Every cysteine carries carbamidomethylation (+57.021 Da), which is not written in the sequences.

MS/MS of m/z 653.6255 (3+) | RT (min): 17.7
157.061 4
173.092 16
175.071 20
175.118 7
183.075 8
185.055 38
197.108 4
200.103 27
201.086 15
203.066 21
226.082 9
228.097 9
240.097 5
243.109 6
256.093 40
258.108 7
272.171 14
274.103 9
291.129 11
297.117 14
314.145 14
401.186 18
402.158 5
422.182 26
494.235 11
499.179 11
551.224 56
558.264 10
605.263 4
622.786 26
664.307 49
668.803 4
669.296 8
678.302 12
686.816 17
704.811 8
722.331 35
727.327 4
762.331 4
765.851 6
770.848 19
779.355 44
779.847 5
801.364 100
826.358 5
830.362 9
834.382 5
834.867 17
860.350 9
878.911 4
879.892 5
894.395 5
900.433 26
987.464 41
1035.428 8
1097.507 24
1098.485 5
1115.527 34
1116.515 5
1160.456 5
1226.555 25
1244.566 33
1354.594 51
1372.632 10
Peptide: DSAQNAQEQSVHIESCR, almost certain
Modifications: only the fixed ones
Formula: C76H123N27O32S
Explained intensity: 78%
Bonds covered: 14 of 16
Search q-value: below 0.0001
Protein match: RNB domain-containing protein (SMACR_07544, A0A8S8ZWR5)
Order not shown by the fragments: D1-S2, S15-C16
Peaks accounted for:
  175.118 y_1
  422.182 y_3
  551.224 y_4
  664.307 y_5
  801.364 y_6
  401.186 y_6++
  900.433 y_7
  987.464 y_8
  494.235 y_8++
  1115.527 y_9
  558.264 y_9++
  1244.566 y_10
  622.786 y_10++
  1372.632 y_11
  686.816 y_11++
  722.331 y_12++
  779.355 y_13++
  878.911 y_15++
  203.066 b_2
  274.103 b_3
  402.158 b_4
  1097.507 y_9-H2O
  1098.485 y_9-NH3
  1226.555 y_10-H2O
  678.302 y_11-NH3++
  770.848 y_13-NH3++
  834.382 y_14-H2O++
  834.867 y_14-NH3++
  185.055 b_2-H2O
  256.093 b_3-H2O
  499.179 b_5-NH3
  175.071 a_2
  200.103 internal-AQ
  240.097 internal-QE-H2O
  243.109 internal-QN
  258.108 internal-QE
  314.145 internal-AQN

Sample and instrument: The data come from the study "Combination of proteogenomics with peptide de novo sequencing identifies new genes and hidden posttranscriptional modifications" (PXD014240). This one is from Sordaria macrospora. Sample details: strain: R19027 (wild type); genotype: wild type; genome: PRJNA391581; material: mycelium; time: 7 days; medium: BMM liquid medium; method: trypsin digestion, pH 8. Protein digestion was performed with trypsin.